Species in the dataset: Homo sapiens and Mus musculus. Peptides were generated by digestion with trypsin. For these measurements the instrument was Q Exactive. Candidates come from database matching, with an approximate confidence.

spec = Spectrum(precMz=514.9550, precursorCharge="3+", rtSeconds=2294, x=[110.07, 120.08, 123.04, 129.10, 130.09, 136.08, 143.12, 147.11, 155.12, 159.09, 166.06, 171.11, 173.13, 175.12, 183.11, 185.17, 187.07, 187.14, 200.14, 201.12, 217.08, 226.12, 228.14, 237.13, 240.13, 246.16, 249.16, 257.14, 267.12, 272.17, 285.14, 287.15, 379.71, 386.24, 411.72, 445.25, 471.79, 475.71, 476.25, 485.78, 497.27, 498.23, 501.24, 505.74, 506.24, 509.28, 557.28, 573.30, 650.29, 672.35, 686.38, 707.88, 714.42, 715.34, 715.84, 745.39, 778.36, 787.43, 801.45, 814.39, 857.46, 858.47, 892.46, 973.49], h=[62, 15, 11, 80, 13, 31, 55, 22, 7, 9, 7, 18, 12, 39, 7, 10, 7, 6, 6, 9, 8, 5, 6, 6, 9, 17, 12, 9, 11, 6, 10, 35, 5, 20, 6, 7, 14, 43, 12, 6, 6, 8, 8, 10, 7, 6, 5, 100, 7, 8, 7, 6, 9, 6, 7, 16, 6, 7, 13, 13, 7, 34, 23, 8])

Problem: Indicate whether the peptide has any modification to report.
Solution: Nope.

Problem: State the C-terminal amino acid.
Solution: Arginine (R).

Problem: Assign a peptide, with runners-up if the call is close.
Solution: KAIEKGETLPTEAR
Probability correct: 99%
Also possible: none

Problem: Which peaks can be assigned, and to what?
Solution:
ion	m/z
y5	573.30
y1	175.12
y5^2	287.15
y2	246.16
y4	476.25
y9	973.49
y12^2	672.35
y7	787.43
b8	857.46
b2-NH3	183.11
y6	686.38
b2	200.14
b9^2	485.78
precursor-NH3^3	509.28
y13^2	707.88

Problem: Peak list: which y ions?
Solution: y1, y2, y4, y5, y6, y7, y9, y12 and y13.